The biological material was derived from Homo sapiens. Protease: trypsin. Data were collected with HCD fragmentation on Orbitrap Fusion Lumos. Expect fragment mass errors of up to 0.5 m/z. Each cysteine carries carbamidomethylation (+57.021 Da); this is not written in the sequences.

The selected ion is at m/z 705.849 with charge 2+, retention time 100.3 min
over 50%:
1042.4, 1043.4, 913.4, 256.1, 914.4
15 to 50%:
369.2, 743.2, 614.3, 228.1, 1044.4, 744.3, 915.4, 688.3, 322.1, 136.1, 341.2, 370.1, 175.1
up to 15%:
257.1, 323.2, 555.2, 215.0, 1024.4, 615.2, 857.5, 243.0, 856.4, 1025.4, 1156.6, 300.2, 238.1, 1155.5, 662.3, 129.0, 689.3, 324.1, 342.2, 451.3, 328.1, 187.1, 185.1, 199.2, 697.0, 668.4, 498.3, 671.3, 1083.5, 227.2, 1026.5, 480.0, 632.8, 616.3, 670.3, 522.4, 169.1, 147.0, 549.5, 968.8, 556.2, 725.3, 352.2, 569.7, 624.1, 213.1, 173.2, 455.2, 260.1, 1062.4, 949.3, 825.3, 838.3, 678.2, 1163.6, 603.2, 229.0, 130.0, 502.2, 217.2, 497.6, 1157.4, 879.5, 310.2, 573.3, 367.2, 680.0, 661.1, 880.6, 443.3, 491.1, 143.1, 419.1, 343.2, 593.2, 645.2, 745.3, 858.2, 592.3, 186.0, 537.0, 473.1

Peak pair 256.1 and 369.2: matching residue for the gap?
Delta = 113.1; match: leucine or isoleucine (L/I) (residue mass 113.1).

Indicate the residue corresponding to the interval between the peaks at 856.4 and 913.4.
A residue mass of 57.0, that of glycine (G), matches the observed gap of 57.0.

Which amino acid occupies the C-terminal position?
R = arginine.

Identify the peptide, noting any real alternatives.
1) [+27.9949]-NLIEGLEYEFR | 85%

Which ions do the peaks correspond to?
[(1042.4, "y8+"), (913.4, "y7+"), (256.1, "b2+"), (914.4, "y7+ M+1"), (369.2, "b3+"), (743.2, "y5+"), (614.3, "y4+"), (228.1, "a2+"), (322.1, "y2+"), (136.1, "imm Y"), (341.2, "a3+"), (370.1, "b3+ M+1"), (175.1, "y1+"), (555.2, "b5+"), (1024.4, "y8-H2O+"), (615.2, "y4+ M+1"), (856.4, "y6+"), (238.1, "b2-H2O+"), (1155.5, "y9+"), (451.3, "y3+"), (668.4, "b6+"), (498.3, "b4+"), (556.2, "b5+ M+1"), (725.3, "y5-H2O+"), (352.2, "b3-NH3+"), (143.1, "b1+")]

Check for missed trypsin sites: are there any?
Missed sites: 0.

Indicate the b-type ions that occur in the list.
b1, b2, b3, b4, b5 and b6.

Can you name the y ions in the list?
y1, y2, y3, y4, y5, y6, y7, y8 and y9.